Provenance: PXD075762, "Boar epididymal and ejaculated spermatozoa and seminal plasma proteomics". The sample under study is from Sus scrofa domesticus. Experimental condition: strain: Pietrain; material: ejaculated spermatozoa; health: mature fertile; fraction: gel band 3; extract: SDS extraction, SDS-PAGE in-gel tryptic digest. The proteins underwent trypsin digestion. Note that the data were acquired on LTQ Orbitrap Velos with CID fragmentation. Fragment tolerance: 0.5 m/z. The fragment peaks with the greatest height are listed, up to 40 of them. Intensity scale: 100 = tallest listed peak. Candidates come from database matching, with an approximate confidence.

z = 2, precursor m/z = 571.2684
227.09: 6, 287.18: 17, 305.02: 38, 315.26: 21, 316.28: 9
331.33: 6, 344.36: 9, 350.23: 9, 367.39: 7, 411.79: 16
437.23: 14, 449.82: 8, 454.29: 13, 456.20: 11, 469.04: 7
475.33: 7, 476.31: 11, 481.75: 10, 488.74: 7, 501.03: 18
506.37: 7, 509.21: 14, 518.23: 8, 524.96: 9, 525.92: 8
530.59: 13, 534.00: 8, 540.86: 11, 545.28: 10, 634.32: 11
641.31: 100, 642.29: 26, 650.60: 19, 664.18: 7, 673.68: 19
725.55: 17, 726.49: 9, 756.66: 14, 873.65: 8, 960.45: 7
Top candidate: SNLWPGAYAY, probability 0.60
Peaks accounted for: 287.18 a3 | 315.26 b3 | 641.31 y6 | 642.29 y6 isotope | 960.45 b9